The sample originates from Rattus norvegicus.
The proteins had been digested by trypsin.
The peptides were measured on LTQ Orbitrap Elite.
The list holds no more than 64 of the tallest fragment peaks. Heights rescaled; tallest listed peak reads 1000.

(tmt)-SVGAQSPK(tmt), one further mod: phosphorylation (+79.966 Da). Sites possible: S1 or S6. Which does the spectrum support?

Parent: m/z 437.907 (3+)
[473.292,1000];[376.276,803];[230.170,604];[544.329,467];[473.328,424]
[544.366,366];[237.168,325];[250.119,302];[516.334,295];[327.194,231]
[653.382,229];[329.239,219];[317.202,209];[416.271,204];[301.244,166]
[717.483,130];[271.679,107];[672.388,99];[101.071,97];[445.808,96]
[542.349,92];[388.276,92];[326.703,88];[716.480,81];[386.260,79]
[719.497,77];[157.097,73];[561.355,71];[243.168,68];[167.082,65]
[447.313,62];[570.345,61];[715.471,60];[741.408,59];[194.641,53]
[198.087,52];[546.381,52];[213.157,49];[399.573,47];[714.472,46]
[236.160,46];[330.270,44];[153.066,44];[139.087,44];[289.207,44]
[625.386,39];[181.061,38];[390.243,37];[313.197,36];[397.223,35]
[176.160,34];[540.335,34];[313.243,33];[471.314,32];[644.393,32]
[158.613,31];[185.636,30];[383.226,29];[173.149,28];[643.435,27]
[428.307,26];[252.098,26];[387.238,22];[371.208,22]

The ions b1 at 317.202, b3 at 473.292 and b4 at 544.329 fit S6 and not S1. The peptide is (tmt)-SVGAQS(ph)PK(tmt), with the modification on S6.

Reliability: 0.99
Marked peaks: y1 (376.276) | y2 (473.328) | y2^2+ (237.168) | b1 (317.202) | b2 (416.271) | b3 (473.292) | b4 (544.329) | b5 (672.388) | y3-H3PO4 (542.349) | y3-H3PO4^2+ (271.679) | b6-H3PO4 (741.408) | a1 (289.207) | a2 (388.276) | a4 (516.334) | a5 (644.393) | internal-VG (157.097) | immonium Q (101.071) | cleaved tag (230.170)